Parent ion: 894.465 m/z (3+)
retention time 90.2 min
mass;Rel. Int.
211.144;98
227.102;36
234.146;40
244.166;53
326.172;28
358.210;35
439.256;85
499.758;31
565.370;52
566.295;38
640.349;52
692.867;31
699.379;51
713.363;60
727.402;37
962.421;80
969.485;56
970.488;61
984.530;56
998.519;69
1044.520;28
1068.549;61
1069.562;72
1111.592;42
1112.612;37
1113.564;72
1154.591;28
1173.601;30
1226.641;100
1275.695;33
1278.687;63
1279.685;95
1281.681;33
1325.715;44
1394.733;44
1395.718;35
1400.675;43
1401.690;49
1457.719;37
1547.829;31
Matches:
  RLSVENPMALLGGDALKFSEMFQK: 90%
PTMs: none; Formula: C119H193N31O35S2; Theoretical neutral mass: 2680.3717 Da; Intensity explained: 24%; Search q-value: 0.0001; Organism: Mus musculus; Precursor neutral mass: 2680.373 Da; Residues whose order the peaks leave open: R1-V4, E5-N6, P7-A9, G13-L16, K17-K24
Marked peaks: 499.758 = b9 2+, 699.379 = b6, 998.519 = b9, 1044.520 = y8, 1111.592 = b10, 1113.564 = y20 2+, 1154.591 = y21-NH3 2+, 1281.681 = b12, 1400.675 = y12, 1401.690 = y12 M+1, 1457.719 = y13

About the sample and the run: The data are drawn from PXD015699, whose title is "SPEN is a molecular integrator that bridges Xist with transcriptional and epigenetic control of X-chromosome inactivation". Sample source (organism): Mus musculus. Experimental condition: material: nuclear extract; extract: GFP-trap immunoprecipitate. Digestion of the proteins employed trypsin. Instrument used: Q Exactive HF-X. Fragmentation used: HCD.